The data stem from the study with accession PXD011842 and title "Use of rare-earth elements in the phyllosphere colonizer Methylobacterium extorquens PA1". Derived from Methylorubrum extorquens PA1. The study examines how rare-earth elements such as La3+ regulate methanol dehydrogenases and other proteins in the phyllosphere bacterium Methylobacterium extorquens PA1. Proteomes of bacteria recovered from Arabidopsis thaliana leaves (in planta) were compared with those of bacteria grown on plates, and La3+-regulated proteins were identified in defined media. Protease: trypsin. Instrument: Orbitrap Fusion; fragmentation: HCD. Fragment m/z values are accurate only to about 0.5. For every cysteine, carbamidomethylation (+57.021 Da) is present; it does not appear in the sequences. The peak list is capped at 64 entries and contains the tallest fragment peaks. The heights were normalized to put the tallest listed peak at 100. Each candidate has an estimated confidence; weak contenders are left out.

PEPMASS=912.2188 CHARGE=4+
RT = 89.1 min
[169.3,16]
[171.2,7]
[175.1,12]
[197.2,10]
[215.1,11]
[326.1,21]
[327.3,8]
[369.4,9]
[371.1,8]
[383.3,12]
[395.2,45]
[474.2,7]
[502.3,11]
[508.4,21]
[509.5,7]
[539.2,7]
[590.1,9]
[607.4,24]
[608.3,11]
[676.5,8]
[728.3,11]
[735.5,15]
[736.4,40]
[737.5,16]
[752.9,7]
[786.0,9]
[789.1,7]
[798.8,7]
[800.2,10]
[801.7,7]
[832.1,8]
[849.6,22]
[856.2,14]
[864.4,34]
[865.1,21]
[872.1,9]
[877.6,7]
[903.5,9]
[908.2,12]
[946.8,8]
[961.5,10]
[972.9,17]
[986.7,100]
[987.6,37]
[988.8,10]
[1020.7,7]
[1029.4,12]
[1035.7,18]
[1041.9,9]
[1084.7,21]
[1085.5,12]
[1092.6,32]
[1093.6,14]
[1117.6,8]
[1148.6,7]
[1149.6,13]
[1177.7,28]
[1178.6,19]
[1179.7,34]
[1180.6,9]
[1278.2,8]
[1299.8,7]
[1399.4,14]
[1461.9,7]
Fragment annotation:
171.2 b2
175.1 y1
395.2 y3
502.3 b5
508.4 y4
509.5 y4 isotope
607.4 y5
608.3 y5 isotope
735.5 b14++
736.4 y6
737.5 y6 isotope
800.2 b15++
849.6 y7
864.4 b16++
908.2 parent-H2O++++
961.5 y8-NH3
986.7 b18++
1035.7 y9
1084.7 b20++ or b31+++
1092.6 y10
1093.6 y10 isotope
1177.7 b22++
1179.7 y11
1180.6 y11 isotope
1399.4 b27++
1461.9 y14-NH3
Best hit: GLSMLIAEKPRGTDEEPFPVEGLSGGEIEVLGYR (confidence 99%)
Chemical formula: C161H257N41O53S
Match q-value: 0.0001